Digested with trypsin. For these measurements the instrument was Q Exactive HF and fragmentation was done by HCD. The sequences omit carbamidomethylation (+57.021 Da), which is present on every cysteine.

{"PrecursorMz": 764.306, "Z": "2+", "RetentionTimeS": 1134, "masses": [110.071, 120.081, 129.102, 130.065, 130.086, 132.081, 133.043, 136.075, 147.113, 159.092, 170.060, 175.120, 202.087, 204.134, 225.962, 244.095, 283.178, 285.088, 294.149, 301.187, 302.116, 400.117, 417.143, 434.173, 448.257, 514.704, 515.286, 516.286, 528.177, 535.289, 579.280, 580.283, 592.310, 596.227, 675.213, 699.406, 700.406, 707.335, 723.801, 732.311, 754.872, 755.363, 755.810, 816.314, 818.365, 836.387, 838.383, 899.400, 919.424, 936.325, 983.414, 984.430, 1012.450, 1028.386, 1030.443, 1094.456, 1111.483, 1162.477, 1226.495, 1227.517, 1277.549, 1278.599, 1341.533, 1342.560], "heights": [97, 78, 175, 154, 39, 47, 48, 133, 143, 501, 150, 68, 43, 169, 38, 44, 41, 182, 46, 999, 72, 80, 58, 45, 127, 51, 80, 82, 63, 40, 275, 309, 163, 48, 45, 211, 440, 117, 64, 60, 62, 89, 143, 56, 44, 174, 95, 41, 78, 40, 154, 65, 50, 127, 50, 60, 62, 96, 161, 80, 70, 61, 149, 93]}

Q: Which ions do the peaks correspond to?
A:
mz,ion
120.08,imm F
129.10,y1-H2O
130.09,y1-NH3
147.11,y1
159.09,imm W
204.13,y2
244.10,int(DQ)
283.18,y3-H2O
301.19,y3
302.12,b2
417.14,b3
448.26,y4
528.18,b4-NH3
535.29,y5
592.31,y6
675.21,b5-NH3
707.34,y7
732.31,precursor-CH4SO^2
818.37,y8-H2O
836.39,y8
919.42,y9-CH4SO
983.41,y9
1094.46,y10-NH3
1111.48,y10
1226.50,y11
1341.53,y12

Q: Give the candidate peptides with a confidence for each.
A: {"WDDQM[Oxidation]EDGSFPGK": "99%"}